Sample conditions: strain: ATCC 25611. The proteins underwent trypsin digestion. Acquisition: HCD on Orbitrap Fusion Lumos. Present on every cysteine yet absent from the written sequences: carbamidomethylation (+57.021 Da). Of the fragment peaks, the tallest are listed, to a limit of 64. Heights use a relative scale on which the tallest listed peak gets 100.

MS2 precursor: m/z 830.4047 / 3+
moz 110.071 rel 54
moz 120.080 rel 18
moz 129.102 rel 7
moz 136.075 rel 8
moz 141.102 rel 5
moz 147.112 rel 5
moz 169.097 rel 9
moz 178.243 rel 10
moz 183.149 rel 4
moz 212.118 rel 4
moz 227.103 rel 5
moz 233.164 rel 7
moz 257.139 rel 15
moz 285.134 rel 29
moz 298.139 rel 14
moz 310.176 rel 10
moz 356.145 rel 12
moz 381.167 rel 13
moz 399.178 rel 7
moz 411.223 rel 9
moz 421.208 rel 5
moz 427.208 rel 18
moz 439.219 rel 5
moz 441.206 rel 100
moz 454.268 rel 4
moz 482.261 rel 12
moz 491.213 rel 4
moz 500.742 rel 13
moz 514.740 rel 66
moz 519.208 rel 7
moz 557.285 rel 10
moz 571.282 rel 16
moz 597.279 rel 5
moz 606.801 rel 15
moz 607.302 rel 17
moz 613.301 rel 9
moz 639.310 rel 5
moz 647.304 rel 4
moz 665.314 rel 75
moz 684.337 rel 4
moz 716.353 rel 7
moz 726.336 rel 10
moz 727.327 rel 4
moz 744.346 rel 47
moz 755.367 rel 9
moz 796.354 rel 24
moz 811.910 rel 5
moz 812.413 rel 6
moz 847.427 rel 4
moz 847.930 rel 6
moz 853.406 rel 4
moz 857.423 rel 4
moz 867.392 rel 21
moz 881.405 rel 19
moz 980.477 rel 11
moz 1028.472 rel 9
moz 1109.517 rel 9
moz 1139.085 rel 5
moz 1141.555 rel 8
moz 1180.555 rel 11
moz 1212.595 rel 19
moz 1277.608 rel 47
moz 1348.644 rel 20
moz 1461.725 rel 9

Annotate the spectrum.
441.206  b7++
665.314  y5
514.740  b8++
110.071  imm. H
744.346  b6
1277.608  y11
285.134  b2
796.354  y6
867.392  y7
1348.644  y12
881.405  b7
1212.595  b10
120.080  imm. F
607.302  b10++ isotope
571.282  b9++
257.139  a2
606.801  b10++
298.139  int. PAE
381.167  b3-H2O
482.261  int. PAELA
356.145  int. PEE
1180.555  y10
980.477  y8
310.176  y2
726.336  b6-H2O
755.367  b13++
169.097  int. AP
411.223  int. PAEL
613.301  int. PAELAM
1109.517  y9
1028.472  b8
1461.725  y13
136.075  imm. Y
1141.555  b9
399.178  b3
519.208  int. PEEY
716.353  a6
129.102  y1-H2O
847.930  b15++ isotope
812.413  b14++ isotope
147.112  y1
811.910  b14++
439.219  y3
141.102  int. AP-CO
597.279  b5
227.103  int. PE
639.310  y11++
421.208  y3-H2O
847.427  b15++
853.406  a7
647.304  y5-H2O

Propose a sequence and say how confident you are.
#1 HFNPTFHFIAPAELAMPEEYK (confidence 99%)

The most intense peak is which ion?
The annotation at m/z 441.206 is b7++, which stands for the first 7 residues (HFNPTFH), charge 2+.

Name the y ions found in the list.
y1, y2, y3, y5, y6, y7, y8, y9, y10, y11, y12 and y13.

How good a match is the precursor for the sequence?
Calculation gives m/z 830.4035, hence an error of +1.5 ppm.